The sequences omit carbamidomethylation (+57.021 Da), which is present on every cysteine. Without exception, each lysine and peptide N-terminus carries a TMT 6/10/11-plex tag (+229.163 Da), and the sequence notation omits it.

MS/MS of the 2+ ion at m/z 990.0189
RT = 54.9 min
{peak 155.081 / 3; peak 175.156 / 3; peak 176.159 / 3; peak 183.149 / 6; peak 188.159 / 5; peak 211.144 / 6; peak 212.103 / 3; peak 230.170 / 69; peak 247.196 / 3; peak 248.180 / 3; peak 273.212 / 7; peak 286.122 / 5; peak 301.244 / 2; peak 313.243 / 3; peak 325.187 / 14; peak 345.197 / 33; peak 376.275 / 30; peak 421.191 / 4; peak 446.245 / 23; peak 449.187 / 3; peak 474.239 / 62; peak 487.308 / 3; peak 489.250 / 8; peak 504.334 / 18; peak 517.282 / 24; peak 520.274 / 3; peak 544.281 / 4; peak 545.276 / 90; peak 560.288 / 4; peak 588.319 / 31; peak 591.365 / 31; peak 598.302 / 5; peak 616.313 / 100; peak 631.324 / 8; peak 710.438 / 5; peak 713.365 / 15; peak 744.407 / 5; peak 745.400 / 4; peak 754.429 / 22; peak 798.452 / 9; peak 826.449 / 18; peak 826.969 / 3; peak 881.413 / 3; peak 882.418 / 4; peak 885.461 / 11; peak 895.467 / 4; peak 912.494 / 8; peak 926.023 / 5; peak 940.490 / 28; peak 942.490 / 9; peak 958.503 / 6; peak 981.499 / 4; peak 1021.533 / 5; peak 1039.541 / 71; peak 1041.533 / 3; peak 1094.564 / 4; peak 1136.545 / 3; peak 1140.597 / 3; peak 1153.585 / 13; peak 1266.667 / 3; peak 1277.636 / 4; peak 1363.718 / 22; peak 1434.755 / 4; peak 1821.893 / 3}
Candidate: DEAAPLNPGMYSQK
Confidence in the match: 0.99
Calculated mass: 1978.0236 Da | Bonds covered: 13 of 13
Peaks accounted for:
376.275,y1
504.334,y2
591.365,y3
754.429,y4
885.461,y5
942.490,y6
1039.541,y7
520.274,y7++
1153.585,y8
1266.667,y9
1363.718,y10
1434.755,y11
345.197,b1
474.239,b2
545.276,b3
616.313,b4
713.365,b5
826.449,b6
940.490,b7
1094.564,b9
487.308,y2-NH3
1021.533,y7-H2O
598.302,b4-H2O
446.245,a2
517.282,a3
588.319,a4
798.452,a6
912.494,a7
981.499,parent-NH3++
155.081,int(PG)
183.149,int(PL-CO)
211.144,int(PL)
212.103,int(NP)
286.122,int(PGM)
325.187,int(PLN)
449.187,int(PGMY)
230.170,intact tag

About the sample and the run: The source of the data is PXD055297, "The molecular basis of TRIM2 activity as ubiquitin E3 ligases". Organisms in this study: Homo sapiens and Mus musculus. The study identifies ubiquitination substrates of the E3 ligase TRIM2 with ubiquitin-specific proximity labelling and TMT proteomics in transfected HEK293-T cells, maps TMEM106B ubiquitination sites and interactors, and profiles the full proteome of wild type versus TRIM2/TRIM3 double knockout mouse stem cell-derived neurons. The sample: method: TMT isobaric labelling, high pH reversed-phase fractionation, nanoLC-MS/MS DDA; fraction: fraction 10. The proteins underwent trypsin digestion. MS/MS fragmentation: HCD.